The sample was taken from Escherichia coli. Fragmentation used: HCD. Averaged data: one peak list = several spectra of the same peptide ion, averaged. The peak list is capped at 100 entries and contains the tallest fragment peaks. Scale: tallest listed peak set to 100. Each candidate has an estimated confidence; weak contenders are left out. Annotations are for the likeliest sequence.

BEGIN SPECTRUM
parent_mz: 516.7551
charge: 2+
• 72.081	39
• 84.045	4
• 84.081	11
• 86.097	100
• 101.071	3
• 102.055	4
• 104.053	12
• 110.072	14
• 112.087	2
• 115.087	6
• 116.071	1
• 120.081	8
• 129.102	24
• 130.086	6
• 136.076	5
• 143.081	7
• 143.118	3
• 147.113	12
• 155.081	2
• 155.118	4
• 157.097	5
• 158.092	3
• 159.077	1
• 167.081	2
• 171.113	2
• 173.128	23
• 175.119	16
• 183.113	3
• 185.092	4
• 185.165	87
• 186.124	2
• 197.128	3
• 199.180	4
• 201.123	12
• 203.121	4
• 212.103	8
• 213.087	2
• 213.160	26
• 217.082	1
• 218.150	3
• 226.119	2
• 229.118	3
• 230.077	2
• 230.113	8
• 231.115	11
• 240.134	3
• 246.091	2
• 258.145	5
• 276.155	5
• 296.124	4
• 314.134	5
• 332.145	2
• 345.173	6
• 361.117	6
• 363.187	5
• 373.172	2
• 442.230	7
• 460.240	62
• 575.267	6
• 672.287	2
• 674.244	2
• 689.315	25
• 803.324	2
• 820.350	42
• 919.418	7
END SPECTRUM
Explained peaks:
- 147.113: y1
- 276.155: y2
- 363.187: y3
- 460.240: y4
- 575.267: y5
- 689.315: y6
- 820.350: y7
- 919.418: y8
- 213.160: b2
- 129.102: y1-H2O
- 130.086: y1-NH3
- 258.145: y2-H2O
- 345.173: y3-H2O
- 442.230: y4-H2O
- 672.287: y6-NH3
- 803.324: y7-NH3
- 185.165: a2
- 157.097: PS-CO internal
- 167.081: PS-H2O internal
- 185.092: PS internal
- 203.121: VM-CO internal
- 213.087: DP internal
- 217.082: SE internal
- 230.077: ND internal
- 231.115: VM internal
- 246.091: MN internal
- 296.124: PSE-H2O internal
- 314.134: PSE internal
- 361.117: MND internal
- 72.081: imm. V
- 84.045: imm. E-H2O
- 84.081: imm. K-NH3
- 86.097: imm. L/I
- 102.055: imm. E
- 104.053: imm. M
Likeliest peptide: LVMNDPSEK, probability 0.99
Formula: C43H73N11O16S
Matched intensity: 78%
Cleavages seen: 8 of 8
Taxon: Escherichia coli
Order not fixed by the main ion series: none